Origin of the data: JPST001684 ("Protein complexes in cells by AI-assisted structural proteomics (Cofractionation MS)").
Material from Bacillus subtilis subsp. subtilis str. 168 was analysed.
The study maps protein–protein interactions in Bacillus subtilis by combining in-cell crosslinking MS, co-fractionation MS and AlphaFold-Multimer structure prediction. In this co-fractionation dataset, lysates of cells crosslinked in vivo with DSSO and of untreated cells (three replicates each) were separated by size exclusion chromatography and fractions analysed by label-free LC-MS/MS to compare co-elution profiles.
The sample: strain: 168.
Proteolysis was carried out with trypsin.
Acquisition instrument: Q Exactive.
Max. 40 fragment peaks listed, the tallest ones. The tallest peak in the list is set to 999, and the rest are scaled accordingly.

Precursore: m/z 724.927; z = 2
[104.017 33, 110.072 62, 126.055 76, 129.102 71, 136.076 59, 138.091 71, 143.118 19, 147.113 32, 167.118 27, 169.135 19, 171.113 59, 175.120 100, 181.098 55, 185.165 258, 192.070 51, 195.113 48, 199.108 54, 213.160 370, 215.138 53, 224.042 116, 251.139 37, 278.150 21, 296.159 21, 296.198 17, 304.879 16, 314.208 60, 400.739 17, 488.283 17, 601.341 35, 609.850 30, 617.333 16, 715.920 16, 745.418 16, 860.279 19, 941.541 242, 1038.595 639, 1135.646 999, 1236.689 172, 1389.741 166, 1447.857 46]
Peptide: VLTPPPVKEEALR
Reliability: very high, 99%
Calculated monoisotopic mass: 1447.8399 Da
Intensity explained: 77%
Backbone bonds with an ion: 7 of 12
Interpreted peaks:
mz,ion
167.118,internal-PP-CO
171.113,internal-TP-CO
175.120,y1
181.098,internal-TP-H2O
185.165,a2
195.113,internal-PP
199.108,internal-TP
213.160,b2
215.138,internal-LT
278.150,internal-TPP-H2O
296.159,internal-TPP
296.198,b3-H2O
314.208,b3
488.283,y4
609.850,y11-H2O^2
715.920,precursor-H2O^2
745.418,y6
941.541,y8
1038.595,y9
1135.646,y10
1236.689,y11